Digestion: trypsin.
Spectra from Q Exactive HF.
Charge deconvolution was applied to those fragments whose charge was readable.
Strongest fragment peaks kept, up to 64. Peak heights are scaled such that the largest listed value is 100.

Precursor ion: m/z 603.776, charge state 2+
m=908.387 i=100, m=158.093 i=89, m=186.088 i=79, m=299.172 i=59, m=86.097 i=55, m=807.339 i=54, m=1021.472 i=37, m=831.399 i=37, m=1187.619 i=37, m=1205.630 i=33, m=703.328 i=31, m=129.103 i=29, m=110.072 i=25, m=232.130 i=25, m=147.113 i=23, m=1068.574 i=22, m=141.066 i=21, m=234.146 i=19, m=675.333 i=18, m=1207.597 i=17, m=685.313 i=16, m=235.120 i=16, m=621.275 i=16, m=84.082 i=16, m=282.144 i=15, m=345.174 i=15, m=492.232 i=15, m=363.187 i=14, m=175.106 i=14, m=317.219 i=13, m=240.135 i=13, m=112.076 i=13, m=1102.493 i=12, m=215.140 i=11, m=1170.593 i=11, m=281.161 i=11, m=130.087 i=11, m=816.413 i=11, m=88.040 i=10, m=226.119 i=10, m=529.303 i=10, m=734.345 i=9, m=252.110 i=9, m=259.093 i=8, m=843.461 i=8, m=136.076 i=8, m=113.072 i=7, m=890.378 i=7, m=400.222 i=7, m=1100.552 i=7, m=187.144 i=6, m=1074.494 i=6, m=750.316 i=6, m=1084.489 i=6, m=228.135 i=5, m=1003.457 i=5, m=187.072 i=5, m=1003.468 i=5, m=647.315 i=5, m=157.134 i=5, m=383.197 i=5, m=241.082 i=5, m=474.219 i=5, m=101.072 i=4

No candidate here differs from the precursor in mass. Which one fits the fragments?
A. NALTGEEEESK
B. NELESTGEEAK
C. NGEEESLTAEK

Option A, NALTGEEEESK.

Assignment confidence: confident
Annotation: [(84.082, "immonium K-NH3"), (86.097, "immonium L/I"), (129.103, "y(1)-H2O"), (130.087, "y(1)-NH3"), (147.113, "y(1)"), (158.093, "a(2)"), (186.088, "b(2)"), (187.072, "int GE"), (187.144, "int LT-CO"), (215.140, "int LT"), (234.146, "y(2)"), (241.082, "int EE-H2O"), (259.093, "int EE"), (281.161, "b(3)-H2O"), (282.144, "b(3)-NH3"), (299.172, "b(3)"), (345.174, "y(3)-H2O"), (363.187, "y(3)"), (383.197, "b(4)-NH3"), (400.222, "b(4)"), (474.219, "y(4)-H2O"), (492.232, "y(4)"), (621.275, "y(5)"), (750.316, "y(6)"), (807.339, "y(7)"), (890.378, "y(8)-H2O"), (908.387, "y(8)"), (1003.457, "y(9)-H2O"), (1021.472, "y(9)"), (1074.494, "y(10)-H2O")]